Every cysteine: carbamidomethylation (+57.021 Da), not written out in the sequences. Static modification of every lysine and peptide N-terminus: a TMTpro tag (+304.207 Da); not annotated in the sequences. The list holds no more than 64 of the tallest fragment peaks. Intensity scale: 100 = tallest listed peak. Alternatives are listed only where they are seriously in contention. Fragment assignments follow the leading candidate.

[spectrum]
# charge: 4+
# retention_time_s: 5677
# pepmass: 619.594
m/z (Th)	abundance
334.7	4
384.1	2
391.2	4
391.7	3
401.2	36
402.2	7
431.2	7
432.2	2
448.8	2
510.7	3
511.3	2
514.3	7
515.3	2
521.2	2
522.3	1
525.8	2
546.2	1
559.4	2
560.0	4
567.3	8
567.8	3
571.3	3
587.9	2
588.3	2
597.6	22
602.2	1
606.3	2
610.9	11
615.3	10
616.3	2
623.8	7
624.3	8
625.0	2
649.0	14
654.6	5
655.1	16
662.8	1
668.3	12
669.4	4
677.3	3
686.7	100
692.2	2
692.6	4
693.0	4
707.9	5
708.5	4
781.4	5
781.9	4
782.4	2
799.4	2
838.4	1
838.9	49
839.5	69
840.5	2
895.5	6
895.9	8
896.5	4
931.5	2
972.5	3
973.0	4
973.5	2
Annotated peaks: 401.2 -> y3 +PER | 514.3 -> y4 +I | 686.7 -> y6 +AT | 707.9 -> b11^2+ | 838.9 -> b13^2+ +FD | 895.5 -> b14^2+ +I | 668.3 -> y6-18 | 615.3 -> y5 or y11^2+ | 402.2 -> y3 M+1 | 515.3 -> y4 M+1
Best hit: AGTSYVHLLPAFDIATIPER (0.99)
Chemical formula: C108[13C]7H180N26[15N]2O32
Monoisotopic mass: 2474.3494 Da
Bonds covered: 5 of 19
Taxon: Streptomyces formicae

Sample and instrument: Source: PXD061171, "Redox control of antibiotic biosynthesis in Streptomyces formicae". Taxonomy: Streptomyces formicae. Sample details: material: whole-cell biomass; medium: SFM agar; time: 5 days growth. For digestion, trypsin was used. Instrument used: Orbitrap Eclipse. Fragmentation used: CID. MS2 resolution: low (0.5 m/z tolerance).